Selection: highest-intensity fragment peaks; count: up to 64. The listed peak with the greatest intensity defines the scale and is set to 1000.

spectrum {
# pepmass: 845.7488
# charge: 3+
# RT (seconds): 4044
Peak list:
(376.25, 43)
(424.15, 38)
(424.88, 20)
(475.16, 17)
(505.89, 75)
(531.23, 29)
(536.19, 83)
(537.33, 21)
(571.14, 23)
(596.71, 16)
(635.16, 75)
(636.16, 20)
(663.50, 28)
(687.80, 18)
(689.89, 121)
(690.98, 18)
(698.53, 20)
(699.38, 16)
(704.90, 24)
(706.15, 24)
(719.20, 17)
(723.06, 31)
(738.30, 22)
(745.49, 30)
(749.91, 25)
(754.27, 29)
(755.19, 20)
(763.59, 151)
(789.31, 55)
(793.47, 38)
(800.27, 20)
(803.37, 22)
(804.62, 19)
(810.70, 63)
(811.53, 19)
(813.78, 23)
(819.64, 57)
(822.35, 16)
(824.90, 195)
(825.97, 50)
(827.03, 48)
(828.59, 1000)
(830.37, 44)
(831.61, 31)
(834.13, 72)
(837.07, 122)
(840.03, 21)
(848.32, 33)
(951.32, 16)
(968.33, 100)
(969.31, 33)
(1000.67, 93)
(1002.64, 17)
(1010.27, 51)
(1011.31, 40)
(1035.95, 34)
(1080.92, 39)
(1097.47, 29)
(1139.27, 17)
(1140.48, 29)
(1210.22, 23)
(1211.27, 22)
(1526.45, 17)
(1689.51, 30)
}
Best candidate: [+229.1629]-STISTSDTSTWEYPDVC[+57.0215]K[+229.1629]
Conf.: 90%
Modifications: a TMT 6/10/11-plex tag on the N-terminus, carbamidomethylation on C17 and a TMT 6/10/11-plex tag on K18; Mass error: -0.3 ppm; Backbone bonds with an ion: 6 of 17; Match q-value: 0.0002; From protein: Neutral amino acid transporter 9 (Slc38a9, Q8BGD6); Protein positions: 172-189; Taxon: Mus musculus
What each peak is:
* 376.25 = y1
* 424.15 = y5^2+
* 531.23 = b3
* 536.19 = y2
* 537.33 = y2 isotope
* 635.16 = y3
* 636.16 = y3 isotope
* 689.89 = b11-H2O^2+
* 754.27 = b12-H2O^2+
* 763.59 = b12^2+
* 830.37 = y5-NH3
* 1000.67 = b16^2+
* 1010.27 = y6
* 1011.31 = y6 isotope

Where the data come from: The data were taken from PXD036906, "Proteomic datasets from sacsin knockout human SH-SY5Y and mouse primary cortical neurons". The analysed material came from Mus musculus. Digestion of the proteins employed trypsin. The fragments were produced by CID. Fragments were measured at unit resolution, so match them within 0.5 m/z.